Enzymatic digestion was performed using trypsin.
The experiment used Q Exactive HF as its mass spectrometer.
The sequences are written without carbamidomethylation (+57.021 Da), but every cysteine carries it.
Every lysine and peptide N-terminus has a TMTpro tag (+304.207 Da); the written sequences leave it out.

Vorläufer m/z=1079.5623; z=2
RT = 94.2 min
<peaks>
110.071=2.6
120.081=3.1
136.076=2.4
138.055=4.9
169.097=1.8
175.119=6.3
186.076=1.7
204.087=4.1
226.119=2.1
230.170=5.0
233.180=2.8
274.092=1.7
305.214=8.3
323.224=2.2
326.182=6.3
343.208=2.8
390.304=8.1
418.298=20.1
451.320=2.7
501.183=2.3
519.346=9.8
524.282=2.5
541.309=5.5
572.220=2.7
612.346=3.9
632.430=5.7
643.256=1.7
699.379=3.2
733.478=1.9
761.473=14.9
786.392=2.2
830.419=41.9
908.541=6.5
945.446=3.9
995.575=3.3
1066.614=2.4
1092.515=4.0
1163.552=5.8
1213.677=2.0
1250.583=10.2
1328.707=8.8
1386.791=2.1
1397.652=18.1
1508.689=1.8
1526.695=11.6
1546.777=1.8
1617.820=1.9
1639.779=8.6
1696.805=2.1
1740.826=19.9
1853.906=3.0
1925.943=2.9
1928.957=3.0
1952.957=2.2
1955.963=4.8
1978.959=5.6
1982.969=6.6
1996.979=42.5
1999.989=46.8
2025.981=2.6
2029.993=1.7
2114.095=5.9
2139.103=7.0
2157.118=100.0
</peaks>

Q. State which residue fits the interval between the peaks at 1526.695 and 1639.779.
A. Gap: 113.084 | Match: leucine or isoleucine (L/I) | Residue mass: 113.084

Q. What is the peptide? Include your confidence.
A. LTLEFSAFDMSAPTPAR
ID confidence: very high

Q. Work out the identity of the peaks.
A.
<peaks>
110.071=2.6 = none
120.081=3.1 = imm F
136.076=2.4 = none
138.055=4.9 = none
169.097=1.8 = internal AP
175.119=6.3 = y1
186.076=1.7 = none
204.087=4.1 = none
226.119=2.1 = none
230.170=5.0 = none
233.180=2.8 = none
274.092=1.7 = none
305.214=8.3 = cleaved tag
323.224=2.2 = none
326.182=6.3 = y3-NH3
343.208=2.8 = y3
390.304=8.1 = a1
418.298=20.1 = b1
451.320=2.7 = none
501.183=2.3 = none
519.346=9.8 = b2
524.282=2.5 = y5-NH3
541.309=5.5 = y5
572.220=2.7 = none
612.346=3.9 = y6
632.430=5.7 = b3
643.256=1.7 = none
699.379=3.2 = y7
733.478=1.9 = a4
761.473=14.9 = b4
786.392=2.2 = none
830.419=41.9 = y8
908.541=6.5 = b5
945.446=3.9 = y9
995.575=3.3 = b6
1066.614=2.4 = b7
1092.515=4.0 = y10
1163.552=5.8 = y11
1213.677=2.0 = b8
1250.583=10.2 = y12
1328.707=8.8 = b9
1386.791=2.1 = none
1397.652=18.1 = y13
1508.689=1.8 = y14-H2O
1526.695=11.6 = y14
1546.777=1.8 = b11
1617.820=1.9 = b12
1639.779=8.6 = y15
1696.805=2.1 = none
1740.826=19.9 = y16
1853.906=3.0 = none
1925.943=2.9 = none
1928.957=3.0 = none
1952.957=2.2 = none
1955.963=4.8 = none
1978.959=5.6 = none
1982.969=6.6 = none
1996.979=42.5 = none
1999.989=46.8 = none
2025.981=2.6 = none
2029.993=1.7 = none
2114.095=5.9 = none
2139.103=7.0 = none
2157.118=100.0 = none
</peaks>

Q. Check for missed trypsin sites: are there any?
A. No.

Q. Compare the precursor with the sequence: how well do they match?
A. The calculated value is m/z 1079.5623, and the resulting error is 0.0 ppm.

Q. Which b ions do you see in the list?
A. b1, b2, b3, b4, b5, b6, b7, b8, b9, b11 and b12.